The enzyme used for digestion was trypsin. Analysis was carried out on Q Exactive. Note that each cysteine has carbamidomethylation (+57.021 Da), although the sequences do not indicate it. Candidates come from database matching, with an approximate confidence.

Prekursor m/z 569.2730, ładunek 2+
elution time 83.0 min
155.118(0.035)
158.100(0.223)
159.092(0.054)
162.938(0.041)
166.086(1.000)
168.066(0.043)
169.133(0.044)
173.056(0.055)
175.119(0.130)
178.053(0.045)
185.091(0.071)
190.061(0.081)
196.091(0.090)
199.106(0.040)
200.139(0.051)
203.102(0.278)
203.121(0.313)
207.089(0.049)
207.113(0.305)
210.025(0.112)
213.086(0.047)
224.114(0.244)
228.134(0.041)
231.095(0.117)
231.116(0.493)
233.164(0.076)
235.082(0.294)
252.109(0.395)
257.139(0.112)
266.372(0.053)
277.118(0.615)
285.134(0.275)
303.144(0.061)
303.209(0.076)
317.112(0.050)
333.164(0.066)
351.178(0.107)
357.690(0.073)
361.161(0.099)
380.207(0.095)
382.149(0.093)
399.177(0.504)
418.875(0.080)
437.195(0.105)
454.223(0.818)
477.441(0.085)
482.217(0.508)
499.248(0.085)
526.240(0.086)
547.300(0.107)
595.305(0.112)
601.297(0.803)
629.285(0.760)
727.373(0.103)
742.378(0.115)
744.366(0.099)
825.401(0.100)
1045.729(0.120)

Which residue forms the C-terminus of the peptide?
F (phenylalanine).

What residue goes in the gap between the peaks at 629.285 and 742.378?
The separation is 113.093, consistent with leucine or isoleucine (L/I) at residue mass 113.084.

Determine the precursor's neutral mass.
Computed: 1136.531 Da. Method: (m/z − 1.00728) × 2.

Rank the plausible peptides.
1. MVNHFITEF | 95%

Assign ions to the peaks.
y1 at 166.086, y7(2+) at 454.223, b2 at 231.116, b4 at 482.217, b5 at 629.285, b6 at 742.378, y2-H2O at 277.118, b7-H2O at 825.401, a2 at 203.121, internal NH-CO at 224.114, internal NH at 252.109, internal HF-CO at 257.139, internal HF at 285.134, internal VNH at 351.178, internal NHF at 399.177

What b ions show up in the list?
b2, b4, b5 and b6.